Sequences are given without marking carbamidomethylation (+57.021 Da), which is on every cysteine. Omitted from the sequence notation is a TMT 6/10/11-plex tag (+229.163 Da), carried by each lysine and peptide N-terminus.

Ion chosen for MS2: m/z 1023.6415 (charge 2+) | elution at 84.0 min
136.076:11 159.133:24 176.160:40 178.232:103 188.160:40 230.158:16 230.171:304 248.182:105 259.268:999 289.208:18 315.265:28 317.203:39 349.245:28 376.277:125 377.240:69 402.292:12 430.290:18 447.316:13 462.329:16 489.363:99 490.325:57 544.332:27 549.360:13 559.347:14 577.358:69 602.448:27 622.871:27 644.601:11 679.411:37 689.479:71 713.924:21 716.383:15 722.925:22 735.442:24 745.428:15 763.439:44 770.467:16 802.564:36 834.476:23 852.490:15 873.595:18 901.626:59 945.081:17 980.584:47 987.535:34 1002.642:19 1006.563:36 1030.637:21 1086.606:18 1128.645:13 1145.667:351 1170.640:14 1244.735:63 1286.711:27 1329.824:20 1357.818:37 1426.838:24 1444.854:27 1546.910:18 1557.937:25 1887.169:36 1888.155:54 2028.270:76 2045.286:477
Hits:
1. SLNKEDVLSILK (99%)
Mods: only the fixed ones | Elemental formula: C84[13C]12H167N18[15N]3O26 | Monoisotopic mass: 2045.2705 Da | Error: -1.0 ppm | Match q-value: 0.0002
Labelled peaks:
1145.667	b6
230.171	intact tag
376.277	y1
489.363	y2
689.479	y4
1244.735	b7
901.626	y6
317.203	b1
1357.818	b8
679.411	b8²⁺
802.564	y5
602.448	y3
622.871	b7²⁺
1444.854	b9
544.332	b3
1557.937	b10
1426.838	b9-H2O
722.925	b9²⁺
1030.637	b5
713.924	b9-H2O²⁺
1329.824	a8
1002.642	a5
430.290	b2
289.208	a1
770.467	b10-H2O²⁺
716.383	NKED internal
1128.645	b6-NH3
402.292	a2

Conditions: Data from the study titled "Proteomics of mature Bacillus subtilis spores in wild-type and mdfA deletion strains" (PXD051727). Sample origin: Bacillus subtilis PY79. The sample: strain: PY79; material: mature spores; extract: high pH reversed-phase peptide fraction; fraction: 7. Protease: trypsin. The peptides were measured on Orbitrap Fusion.